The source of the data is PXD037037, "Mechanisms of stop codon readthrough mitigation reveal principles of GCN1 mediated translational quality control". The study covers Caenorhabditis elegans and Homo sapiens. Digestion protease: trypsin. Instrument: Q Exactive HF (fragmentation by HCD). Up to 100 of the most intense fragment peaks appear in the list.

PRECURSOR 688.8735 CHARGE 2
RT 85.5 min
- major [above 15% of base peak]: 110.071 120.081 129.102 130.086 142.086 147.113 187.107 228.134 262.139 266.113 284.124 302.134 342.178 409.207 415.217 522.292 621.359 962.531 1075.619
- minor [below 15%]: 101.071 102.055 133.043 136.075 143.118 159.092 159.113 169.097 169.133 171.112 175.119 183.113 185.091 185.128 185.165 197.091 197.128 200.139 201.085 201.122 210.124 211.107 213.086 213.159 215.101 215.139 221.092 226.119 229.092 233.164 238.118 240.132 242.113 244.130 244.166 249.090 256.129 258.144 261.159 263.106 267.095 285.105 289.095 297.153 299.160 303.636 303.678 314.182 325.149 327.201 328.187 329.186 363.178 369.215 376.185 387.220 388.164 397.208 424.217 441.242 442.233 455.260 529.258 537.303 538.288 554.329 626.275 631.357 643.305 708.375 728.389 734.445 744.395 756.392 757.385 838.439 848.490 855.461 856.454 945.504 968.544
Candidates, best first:
- DK[Carboxymethyl]LNNLVLFDK: likely, 75%
Observed mass: 1375.732 Da
Peak assignments:
y4+ 522.292
y1+ 147.113
y2+ 262.139
y3+ 409.207
y1-H2O+ 129.102
b2-H2O+ 284.124
b2+ 302.134
y8+ 962.531
b3+ 415.217
y1-NH3+ 130.086
y9+ 1075.619
internal LNN 342.178
immonium F 120.081
internal LN 228.134
y5+ 621.359
b6+ 756.392
internal NNLV 441.242
y7+ 848.490
internal NN 229.092
b7+ 855.461
internal NLV 327.201
y6+ 734.445
y2-H2O+ 244.130
b5+ 643.305
internal LV-CO 185.165
internal LN-CO 200.139
internal LV 213.159
b2-NH3+ 285.105
internal LNNL 455.260
y10++ 631.357
y8-NH3+ 945.504
b5-NH3+ 626.275
a6+ 728.389
b8+ 968.544
internal LF 261.159
b7-NH3+ 838.439
b3-H2O+ 397.208
internal LFD 376.185
b4+ 529.258
internal LF-CO 233.164
a3+ 387.220